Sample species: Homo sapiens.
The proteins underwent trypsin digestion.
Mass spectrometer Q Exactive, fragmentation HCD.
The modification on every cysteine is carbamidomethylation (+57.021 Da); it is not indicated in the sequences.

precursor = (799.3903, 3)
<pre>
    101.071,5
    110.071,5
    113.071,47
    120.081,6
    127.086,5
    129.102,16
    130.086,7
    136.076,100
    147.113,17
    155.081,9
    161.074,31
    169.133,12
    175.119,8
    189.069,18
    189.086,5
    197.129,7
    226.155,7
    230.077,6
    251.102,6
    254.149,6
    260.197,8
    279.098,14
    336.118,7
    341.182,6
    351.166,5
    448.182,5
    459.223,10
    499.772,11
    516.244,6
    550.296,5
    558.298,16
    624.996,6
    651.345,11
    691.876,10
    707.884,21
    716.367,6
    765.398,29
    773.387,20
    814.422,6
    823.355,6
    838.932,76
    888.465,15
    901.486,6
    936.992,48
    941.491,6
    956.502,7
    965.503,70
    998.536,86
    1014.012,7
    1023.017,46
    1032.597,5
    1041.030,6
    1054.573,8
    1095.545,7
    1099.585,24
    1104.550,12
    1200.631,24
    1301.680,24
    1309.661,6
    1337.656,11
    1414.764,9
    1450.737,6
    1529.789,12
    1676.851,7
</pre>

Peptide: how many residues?
The peptide has 24 residues.

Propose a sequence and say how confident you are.
GMYDGPVFDLTTTPKGGTPAGSAR
ID confidence: 0.99

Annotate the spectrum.
120.081 = imm(F), 127.086 = int. GP-CO, 136.076 = imm(Y), 155.081 = int. GP, 161.074 = a2, 169.133 = int. PV-CO, 175.119 = y1, 189.069 = b2, 197.129 = int. PV, 226.155 = int. PK, 251.102 = int. YD-CO, 254.149 = int. GPV, 279.098 = int. YD, 336.118 = int. YDG, 459.223 = int. PVFD, 499.772 = y11++, 550.296 = y12++, 558.298 = y6, 651.345 = y14++, 707.884 = y15++, 716.367 = y8, 765.398 = y16++, 773.387 = y9, 838.932 = y17++, 888.465 = y18++, 901.486 = y10, 936.992 = y19++, 956.502 = y20-H2O++, 965.503 = y20++, 998.536 = y11, 1014.012 = y21-H2O++, 1023.017 = y21++, 1095.545 = y22-H2O++, 1099.585 = y12, 1104.550 = y22++, 1200.631 = y13, 1301.680 = y14, 1414.764 = y15, 1529.789 = y16, 1676.851 = y17

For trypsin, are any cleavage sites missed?
The count is 1, after K15.

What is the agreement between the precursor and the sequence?
The calculated value is m/z 799.3899, and the resulting error is +0.5 ppm.